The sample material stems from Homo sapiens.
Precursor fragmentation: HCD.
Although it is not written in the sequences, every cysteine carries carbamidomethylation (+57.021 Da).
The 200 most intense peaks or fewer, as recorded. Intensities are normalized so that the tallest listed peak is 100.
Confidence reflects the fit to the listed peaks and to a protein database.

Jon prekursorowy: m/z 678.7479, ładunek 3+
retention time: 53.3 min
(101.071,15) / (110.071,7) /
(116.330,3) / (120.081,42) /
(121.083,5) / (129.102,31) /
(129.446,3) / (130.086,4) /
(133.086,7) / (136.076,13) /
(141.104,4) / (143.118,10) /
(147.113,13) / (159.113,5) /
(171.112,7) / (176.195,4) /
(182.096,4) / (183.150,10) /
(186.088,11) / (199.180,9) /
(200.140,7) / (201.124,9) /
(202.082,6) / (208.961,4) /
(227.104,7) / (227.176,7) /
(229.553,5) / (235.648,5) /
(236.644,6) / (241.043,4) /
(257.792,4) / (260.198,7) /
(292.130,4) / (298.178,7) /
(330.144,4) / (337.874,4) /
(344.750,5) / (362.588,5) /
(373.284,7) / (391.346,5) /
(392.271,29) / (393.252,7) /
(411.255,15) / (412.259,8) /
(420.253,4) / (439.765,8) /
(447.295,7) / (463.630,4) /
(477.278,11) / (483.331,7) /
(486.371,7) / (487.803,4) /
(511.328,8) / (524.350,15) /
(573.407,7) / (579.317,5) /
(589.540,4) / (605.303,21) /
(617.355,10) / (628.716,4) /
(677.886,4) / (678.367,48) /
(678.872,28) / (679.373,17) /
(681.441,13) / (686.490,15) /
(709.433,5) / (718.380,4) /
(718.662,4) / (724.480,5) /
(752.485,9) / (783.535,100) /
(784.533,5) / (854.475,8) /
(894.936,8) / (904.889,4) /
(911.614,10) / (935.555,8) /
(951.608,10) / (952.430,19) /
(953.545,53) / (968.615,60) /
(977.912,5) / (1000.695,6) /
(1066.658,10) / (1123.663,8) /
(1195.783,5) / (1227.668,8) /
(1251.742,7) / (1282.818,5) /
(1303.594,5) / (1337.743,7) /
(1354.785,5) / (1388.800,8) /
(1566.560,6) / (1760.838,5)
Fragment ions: 101.07 = immonium Q; 129.10 = y1-18; 130.09 = y1-17; 147.11 = y1; 171.11 = b3^2; 186.09 = internal GQ; 199.18 = internal LL-28; 201.12 = internal LS; 202.08 = internal SGG; 227.18 = internal LL; 260.20 = y2; 298.18 = internal PLS; 373.28 = y3; 392.27 = y7^2; 411.26 = b9-18^2; 420.25 = b9^2; 439.77 = b10-18^2; 447.30 = y8-18^2; 477.28 = b11^2; 483.33 = a5; 486.37 = y4; 511.33 = b5; 524.35 = internal PLSLL; 573.41 = y5; 617.36 = b14-18^2; 681.44 = b7; 686.49 = y6; 724.48 = a8; 752.49 = b8; 783.54 = y7; 784.53 = y7 isotope; 911.61 = y8; 935.56 = b20-18^2; 951.61 = y9-17; 953.55 = b11; 968.62 = y9; 1123.66 = b13
First choice: (+42.01)-AKVAVLGASGGIGQPLSLLLK
Assignment confidence: 0.99
Theoretical neutral mass: 2033.2249 Da
Mass error: -1.5 ppm
Intensity explained: 54%
Source protein: Malate dehydrogenase, mitochondrial (MDH2, P40926)
Species: Homo sapiens
Neutral mass: 2033.222 Da